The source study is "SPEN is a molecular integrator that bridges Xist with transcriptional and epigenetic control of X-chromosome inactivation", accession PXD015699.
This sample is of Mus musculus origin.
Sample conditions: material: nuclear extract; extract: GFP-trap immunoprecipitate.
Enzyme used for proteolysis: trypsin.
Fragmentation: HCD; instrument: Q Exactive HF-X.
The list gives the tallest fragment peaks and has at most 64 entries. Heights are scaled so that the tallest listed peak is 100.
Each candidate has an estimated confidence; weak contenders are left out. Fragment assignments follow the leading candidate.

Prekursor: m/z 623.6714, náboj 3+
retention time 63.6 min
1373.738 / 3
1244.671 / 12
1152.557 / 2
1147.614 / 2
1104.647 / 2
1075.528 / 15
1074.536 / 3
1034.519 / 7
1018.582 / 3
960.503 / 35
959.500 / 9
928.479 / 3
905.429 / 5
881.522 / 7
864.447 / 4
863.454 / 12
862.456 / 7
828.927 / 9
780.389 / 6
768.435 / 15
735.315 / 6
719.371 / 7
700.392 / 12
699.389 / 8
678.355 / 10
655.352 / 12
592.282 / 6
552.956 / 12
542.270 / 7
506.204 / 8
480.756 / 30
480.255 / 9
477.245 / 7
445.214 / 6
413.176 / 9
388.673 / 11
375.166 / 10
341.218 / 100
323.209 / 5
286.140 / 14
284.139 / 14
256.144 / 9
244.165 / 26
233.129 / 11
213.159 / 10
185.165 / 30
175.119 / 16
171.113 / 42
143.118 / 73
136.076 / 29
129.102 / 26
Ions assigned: 175.119 = y1 +R, 542.270 = y4 +EHT, 655.352 = y5 +L, 768.435 = y6 +L, 881.522 = y7 +L, 1018.582 = y8 +H, 1147.614 = y9 +E, 1244.671 = y10 +P, 1373.738 = y11 +E, 780.389 = y12^2 +W, 828.927 = y13^2 +P, 552.956 = y13^3, 213.159 = b2 +VL, 678.355 = y11-H2O^2, 185.165 = a2
Top candidate: VLPWEPEHLLLEHTR 0.99
PTMs: none; Formula: C87H133N23O23; Calculated monoisotopic mass: 1867.9945 Da; Mass error: -1.1 ppm; Source protein: Mitoguardin 1 (Miga1, Q4QQM5); Residues: 72-86; Organism: Mus musculus; Observed mass: 1867.992 Da
Another precursor seems to contribute: GLDPYNMLPPK/2 at m/z 622.82, with 171.113 = b2, 244.165 = y2, 286.140 = b3, 341.218 = y3, 699.389 = y6, 959.500 = y8